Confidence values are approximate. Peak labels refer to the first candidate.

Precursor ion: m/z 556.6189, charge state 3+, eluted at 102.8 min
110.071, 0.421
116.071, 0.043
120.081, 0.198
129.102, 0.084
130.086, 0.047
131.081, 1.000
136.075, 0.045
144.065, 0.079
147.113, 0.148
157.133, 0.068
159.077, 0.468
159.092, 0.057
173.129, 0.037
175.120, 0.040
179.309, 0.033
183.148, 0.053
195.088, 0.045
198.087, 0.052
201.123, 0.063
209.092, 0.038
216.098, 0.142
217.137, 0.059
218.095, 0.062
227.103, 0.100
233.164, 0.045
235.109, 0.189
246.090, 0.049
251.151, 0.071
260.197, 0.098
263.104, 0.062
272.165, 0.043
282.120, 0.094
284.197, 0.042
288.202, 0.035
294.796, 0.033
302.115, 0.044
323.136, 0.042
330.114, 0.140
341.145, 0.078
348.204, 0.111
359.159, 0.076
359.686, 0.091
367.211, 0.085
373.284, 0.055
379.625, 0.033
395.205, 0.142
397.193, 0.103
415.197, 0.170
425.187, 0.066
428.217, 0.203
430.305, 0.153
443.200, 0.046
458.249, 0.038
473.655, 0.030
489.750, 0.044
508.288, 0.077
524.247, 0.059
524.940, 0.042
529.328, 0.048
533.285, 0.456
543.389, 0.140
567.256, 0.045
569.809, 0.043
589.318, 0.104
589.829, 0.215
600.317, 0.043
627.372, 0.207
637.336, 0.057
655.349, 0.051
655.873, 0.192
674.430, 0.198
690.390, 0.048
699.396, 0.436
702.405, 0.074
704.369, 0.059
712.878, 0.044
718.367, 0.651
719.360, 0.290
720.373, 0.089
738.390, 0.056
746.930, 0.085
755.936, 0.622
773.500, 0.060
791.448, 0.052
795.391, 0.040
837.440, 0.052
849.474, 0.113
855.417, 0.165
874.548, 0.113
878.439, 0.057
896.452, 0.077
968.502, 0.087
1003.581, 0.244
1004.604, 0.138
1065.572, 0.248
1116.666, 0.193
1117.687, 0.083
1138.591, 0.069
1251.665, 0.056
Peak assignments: y1 +R 175.120, y3 +WP 458.249, y5 +PY 718.367, y5^2 359.686, y6 +H 855.417, y6^2 428.217, y7 +L 968.502, y8 +P 1065.572, y8^2 533.285, y9^2 +L 589.829, y10^2 +M 655.349, b1 +[Acetyl]-T 144.065, b3 +TN 359.159, b2-H2O 227.103, b3-H2O 341.145, a1 116.071, PLH internal 348.204, imm. H 110.071, imm. Y 136.075, imm. W 159.092
Best candidate: [Acetyl]-TTNMLPLHPYWPR (prob. 99%)
Modifications: acetylation on the N-terminus; Chemical formula: C78H114N20O19S; Calculated monoisotopic mass: 1666.8290 Da; Mass error: +3.5 ppm; Matched intensity: 27%; Backbone bonds with an ion: 9 of 12; Protein's organism: Rattus norvegicus; Observed mass: 1666.835 Da; Order not fixed by the main ion series: T2-N3, P9-Y10, W11-P12
Probable second peptide in the scan: SALSGHLETVMLGLLK [z=3] - y1 147.113, b2 159.077, y2 260.197, y3 373.284, y4 430.305, y5 543.389, y6 674.430, y7 773.500, y8 874.548, b9 896.452, y9 1003.581, y10 1116.666

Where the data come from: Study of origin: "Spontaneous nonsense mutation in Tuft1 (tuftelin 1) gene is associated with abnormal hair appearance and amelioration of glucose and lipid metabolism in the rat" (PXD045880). The sample under study is from Rattus norvegicus. Conditions of this sample: strain: BXH6 recombinant inbred; material: liver; genotype: Tuft1 nonsense mutant. Digestion: trypsin. Mass spectrometer Orbitrap Exploris 480, fragmentation HCD.